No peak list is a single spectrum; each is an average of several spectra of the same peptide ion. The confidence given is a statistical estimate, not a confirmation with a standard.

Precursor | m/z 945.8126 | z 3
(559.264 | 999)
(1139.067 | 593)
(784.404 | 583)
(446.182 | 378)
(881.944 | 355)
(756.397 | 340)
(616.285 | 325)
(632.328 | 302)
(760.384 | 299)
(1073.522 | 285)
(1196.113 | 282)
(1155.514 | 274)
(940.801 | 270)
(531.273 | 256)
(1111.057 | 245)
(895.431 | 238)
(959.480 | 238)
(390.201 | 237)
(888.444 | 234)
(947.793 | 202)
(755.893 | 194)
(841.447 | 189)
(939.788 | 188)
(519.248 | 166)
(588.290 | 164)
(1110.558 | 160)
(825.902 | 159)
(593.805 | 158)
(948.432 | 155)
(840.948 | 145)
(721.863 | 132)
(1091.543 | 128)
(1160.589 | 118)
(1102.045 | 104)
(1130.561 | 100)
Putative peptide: SSAEAIGPQDAQLGPVQLNAQQLENTR
Reliability: secure
Chemical formula: C118H195N37O44
Calculated mass: 2834.4159 Da
Matched intensity: 78%
Bond coverage: 14 of 26
Residues whose order the peaks leave open: S1-A5, P8-Q12, P15-Q17, N25-R27
Assignments: 390.20 [y3], 446.18 [b5], 519.25 [y4], 531.27 [a6], 559.26 [b6], 588.29 [a7], 593.81 [y10^2], 616.29 [b7], 632.33 [y5], 755.89 [y13^2], 756.40 [y13^2 13C], 760.38 [y6], 784.40 [y14^2], 840.95 [y15^2], 841.45 [y15^2 13C], 888.44 [y7], 939.79 [parent-H2O^3], 959.48 [y8], 1073.52 [y9], 1102.05 [y20-NH3^2], 1110.56 [y20^2], 1111.06 [y20^2 13C], 1130.56 [y21-NH3^2], 1139.07 [y21^2], 1155.51 [b12]

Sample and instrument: Species of origin: Zea mays. Dissociation method: CID.